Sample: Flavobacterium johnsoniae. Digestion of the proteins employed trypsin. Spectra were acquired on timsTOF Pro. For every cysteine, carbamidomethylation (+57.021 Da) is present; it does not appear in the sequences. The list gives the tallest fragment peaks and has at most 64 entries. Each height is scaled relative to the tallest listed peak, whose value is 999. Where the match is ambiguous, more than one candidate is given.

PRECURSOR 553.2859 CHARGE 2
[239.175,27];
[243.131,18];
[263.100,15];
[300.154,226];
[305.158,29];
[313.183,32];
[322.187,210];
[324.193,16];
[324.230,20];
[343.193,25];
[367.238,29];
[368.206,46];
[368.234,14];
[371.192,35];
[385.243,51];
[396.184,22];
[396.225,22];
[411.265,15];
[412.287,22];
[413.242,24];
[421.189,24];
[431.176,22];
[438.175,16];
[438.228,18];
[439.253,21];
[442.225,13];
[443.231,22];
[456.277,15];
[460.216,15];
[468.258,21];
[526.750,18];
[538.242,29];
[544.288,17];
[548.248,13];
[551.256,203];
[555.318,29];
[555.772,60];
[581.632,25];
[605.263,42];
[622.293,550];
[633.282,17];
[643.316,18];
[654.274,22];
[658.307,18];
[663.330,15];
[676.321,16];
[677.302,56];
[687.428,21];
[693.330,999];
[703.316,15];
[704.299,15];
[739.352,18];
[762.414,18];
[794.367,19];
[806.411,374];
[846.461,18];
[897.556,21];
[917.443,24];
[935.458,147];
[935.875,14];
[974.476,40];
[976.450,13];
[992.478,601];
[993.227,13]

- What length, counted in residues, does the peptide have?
  The peptide has 10 residues.

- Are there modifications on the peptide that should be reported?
  No reportable modification.

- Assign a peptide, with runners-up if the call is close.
  IGEIAANDFR
ID confidence: 0.99

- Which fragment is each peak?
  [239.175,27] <?>;
[243.131,18] <internal EI>;
[263.100,15] <internal DF>;
[300.154,226] <b3>;
[305.158,29] <y2-NH3>;
[313.183,32] <?>;
[322.187,210] <y2>;
[324.193,16] <?>;
[324.230,20] <?>;
[343.193,25] <?>;
[367.238,29] <?>;
[368.206,46] <?>;
[368.234,14] <?>;
[371.192,35] <internal GEIA>;
[385.243,51] <a4>;
[396.184,22] <?>;
[396.225,22] <?>;
[411.265,15] <?>;
[412.287,22] <?>;
[413.242,24] <b4>;
[421.189,24] <?>;
[431.176,22] <?>;
[438.175,16] <?>;
[438.228,18] <?>;
[439.253,21] <?>;
[442.225,13] <?>;
[443.231,22] <?>;
[456.277,15] <?>;
[460.216,15] <?>;
[468.258,21] <?>;
[526.750,18] <?>;
[538.242,29] <?>;
[544.288,17] <?>;
[548.248,13] <?>;
[551.256,203] <y4>;
[555.318,29] <b6>;
[555.772,60] <?>;
[581.632,25] <?>;
[605.263,42] <y5-NH3>;
[622.293,550] <y5>;
[633.282,17] <?>;
[643.316,18] <?>;
[654.274,22] <?>;
[658.307,18] <?>;
[663.330,15] <?>;
[676.321,16] <?>;
[677.302,56] <?>;
[687.428,21] <?>;
[693.330,999] <y6>;
[703.316,15] <?>;
[704.299,15] <?>;
[739.352,18] <?>;
[762.414,18] <?>;
[794.367,19] <?>;
[806.411,374] <y7>;
[846.461,18] <?>;
[897.556,21] <?>;
[917.443,24] <y8-H2O>;
[935.458,147] <y8>;
[935.875,14] <?>;
[974.476,40] <y9-H2O>;
[976.450,13] <?>;
[992.478,601] <y9>;
[993.227,13] <?>

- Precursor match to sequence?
  Calculation gives m/z 553.2855, hence an error of +0.8 ppm.

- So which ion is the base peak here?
  The peak at m/z 693.330 is y6: the last 6 residues (AANDFR), charge 1+.

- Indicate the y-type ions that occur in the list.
  y2, y4, y5, y6, y7, y8 and y9.

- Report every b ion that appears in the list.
  b3, b4 and b6.